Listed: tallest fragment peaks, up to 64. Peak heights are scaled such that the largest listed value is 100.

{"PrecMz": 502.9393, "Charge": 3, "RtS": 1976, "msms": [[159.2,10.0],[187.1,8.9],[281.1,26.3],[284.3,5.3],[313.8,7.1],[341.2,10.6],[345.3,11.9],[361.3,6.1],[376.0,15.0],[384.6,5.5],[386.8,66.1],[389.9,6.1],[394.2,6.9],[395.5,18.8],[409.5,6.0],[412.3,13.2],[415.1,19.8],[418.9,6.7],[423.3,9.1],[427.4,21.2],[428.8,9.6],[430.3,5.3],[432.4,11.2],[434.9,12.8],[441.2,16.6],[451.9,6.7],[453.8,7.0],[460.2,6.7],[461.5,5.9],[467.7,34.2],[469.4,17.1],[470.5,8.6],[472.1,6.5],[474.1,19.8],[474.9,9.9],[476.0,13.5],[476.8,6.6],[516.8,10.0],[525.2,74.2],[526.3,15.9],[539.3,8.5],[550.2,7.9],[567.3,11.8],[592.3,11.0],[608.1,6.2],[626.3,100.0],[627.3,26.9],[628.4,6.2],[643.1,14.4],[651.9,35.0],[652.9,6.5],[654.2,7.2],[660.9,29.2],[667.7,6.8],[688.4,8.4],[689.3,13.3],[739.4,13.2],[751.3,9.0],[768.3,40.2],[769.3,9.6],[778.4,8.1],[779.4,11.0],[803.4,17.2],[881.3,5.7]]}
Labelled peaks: 159.2 = a2 | 187.1 = b2 | 313.8 = y5++ | 361.3 = y6-H2O++ | 384.6 = b7++ | 394.2 = y3-H2O | 412.3 = y3 | 427.4 = y7++ | 432.4 = b8-H2O++ | 441.2 = b8++ or y11+++ | 474.1 = y12+++ | 525.2 = y4 | 526.3 = y4 isotope | 539.3 = b10-H2O++ or a5 | 550.2 = b5-NH3 | 567.3 = b5 | 626.3 = y5 | 627.3 = y5 isotope | 651.9 = y11-H2O++ | 654.2 = b6 | 660.9 = y11++ | 739.4 = y6 | 768.3 = b7 | 769.3 = b7 isotope | 881.3 = b8
Likeliest peptide: SVK[+8.0142]EDSNLTLQEK[+8.0142], very strong, 99%
Formula: C50[13C]12H107N13[15N]4O25
Theoretical neutral mass: 1505.7908 Da
Explained intensity: 52%
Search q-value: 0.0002
Protein: Ras GTPase-activating-like protein IQGAP1 (IQGAP1, P46940)
Position in protein: 1443-1455
Taxon: Homo sapiens
Measured neutral mass: 1505.796 Da

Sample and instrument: This one is from Homo sapiens. The protease used was trypsin. Instrument used: LTQ Orbitrap Velos. Fragmentation used: CID. Low-resolution MS/MS; allow 0.5 m/z on fragment masses.